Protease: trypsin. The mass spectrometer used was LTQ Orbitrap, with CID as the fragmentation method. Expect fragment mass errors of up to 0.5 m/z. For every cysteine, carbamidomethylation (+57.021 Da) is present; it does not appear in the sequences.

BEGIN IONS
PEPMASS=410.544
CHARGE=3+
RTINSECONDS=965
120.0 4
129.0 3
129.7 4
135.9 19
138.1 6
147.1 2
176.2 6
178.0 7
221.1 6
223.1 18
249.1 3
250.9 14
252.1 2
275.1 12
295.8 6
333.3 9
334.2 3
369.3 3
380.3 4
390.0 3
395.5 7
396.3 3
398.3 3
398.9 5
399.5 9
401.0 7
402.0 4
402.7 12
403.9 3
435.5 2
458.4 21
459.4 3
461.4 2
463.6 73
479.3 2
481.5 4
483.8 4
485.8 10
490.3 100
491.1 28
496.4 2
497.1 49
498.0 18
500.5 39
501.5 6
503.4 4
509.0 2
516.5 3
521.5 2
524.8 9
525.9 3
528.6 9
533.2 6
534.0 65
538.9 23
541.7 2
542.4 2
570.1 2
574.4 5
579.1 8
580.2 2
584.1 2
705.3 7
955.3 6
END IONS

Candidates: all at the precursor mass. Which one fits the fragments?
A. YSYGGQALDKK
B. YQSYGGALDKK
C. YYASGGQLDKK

A = YSYGGQALDKK.

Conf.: very strong, 99%
Matched peaks: y9^2 (490.3) | y10^2 (534.0) | immonium Y (135.9) | a2 (223.1) | b2 (250.9) | y2 (275.1) | y10-H2O^2 (524.8) | b9 (955.3) | y5 (574.4) | y4 (503.4) | y7^2 (380.3) | y1 (147.1) | b10^2 (542.4)